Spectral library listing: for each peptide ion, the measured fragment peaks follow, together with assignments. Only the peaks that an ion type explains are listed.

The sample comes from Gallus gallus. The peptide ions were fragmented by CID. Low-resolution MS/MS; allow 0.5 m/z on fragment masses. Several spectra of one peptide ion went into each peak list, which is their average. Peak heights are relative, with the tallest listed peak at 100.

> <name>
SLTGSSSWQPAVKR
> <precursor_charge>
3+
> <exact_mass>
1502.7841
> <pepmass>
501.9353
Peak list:
mass=173.10, height=5 a2
mass=201.10, height=4 b2
mass=285.80, height=5 y5++
mass=341.10, height=2 b4-H2O
mass=394.80, height=4 b8-H2O++
mass=429.40, height=55 y12-H2O+++
mass=435.40, height=4 y12+++
mass=458.80, height=3 b9-H2O++
mass=529.80, height=5 y9++
mass=570.40, height=12 y5
mass=571.50, height=3 y5 M+1
mass=573.40, height=5 y10++
mass=602.00, height=19 y11++
mass=643.40, height=9 y12-H2O++
mass=652.50, height=100 y12++
//
Confidence in the match: firm